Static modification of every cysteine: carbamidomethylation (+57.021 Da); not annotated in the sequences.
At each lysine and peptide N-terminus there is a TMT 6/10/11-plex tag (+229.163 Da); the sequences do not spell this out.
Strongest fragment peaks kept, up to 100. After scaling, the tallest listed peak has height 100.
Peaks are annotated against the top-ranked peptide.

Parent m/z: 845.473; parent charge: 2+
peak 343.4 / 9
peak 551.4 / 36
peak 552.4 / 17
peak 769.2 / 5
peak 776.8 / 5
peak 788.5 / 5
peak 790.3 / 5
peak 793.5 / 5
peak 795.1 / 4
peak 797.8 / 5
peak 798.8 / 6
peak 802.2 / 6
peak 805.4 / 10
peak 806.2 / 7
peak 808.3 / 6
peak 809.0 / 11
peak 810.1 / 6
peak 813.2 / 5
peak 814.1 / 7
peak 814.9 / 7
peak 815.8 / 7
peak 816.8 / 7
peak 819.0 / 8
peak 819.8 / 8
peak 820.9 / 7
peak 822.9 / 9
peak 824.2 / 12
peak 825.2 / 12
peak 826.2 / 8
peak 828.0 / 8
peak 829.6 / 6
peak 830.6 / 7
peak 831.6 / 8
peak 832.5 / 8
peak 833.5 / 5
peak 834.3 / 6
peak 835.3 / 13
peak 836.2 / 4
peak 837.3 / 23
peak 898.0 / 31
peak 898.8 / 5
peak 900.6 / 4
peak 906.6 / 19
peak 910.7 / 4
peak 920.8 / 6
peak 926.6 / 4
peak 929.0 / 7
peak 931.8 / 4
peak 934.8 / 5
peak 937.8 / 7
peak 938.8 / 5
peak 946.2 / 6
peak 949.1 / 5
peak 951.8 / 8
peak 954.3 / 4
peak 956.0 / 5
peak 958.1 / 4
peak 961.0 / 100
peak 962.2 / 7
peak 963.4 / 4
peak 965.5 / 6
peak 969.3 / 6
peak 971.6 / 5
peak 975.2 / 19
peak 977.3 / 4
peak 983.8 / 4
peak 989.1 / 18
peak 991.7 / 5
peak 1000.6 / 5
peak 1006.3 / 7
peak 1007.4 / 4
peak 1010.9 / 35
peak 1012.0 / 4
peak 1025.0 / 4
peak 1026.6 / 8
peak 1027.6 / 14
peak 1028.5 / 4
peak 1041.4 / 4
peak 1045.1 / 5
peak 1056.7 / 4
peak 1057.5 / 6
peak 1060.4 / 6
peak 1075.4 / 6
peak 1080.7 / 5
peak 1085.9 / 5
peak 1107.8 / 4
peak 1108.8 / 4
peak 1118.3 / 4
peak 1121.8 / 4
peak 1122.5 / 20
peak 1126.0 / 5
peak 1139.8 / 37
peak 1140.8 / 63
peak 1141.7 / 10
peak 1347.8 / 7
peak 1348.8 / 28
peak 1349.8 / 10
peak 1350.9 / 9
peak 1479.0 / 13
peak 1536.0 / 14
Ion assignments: -
Candidate: unassigned
Precursor neutral mass: 1688.931 Da

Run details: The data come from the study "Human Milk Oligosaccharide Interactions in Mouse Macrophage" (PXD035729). The sample comes from Mus musculus. Conditions of this sample: strain: RAW 264.7; material: macrophage cells; extract: streptavidin enrichment of probe-crosslinked proteins. Enzyme: trypsin. Fragment ions were generated by CID. MS2 resolution: low (0.5 m/z tolerance).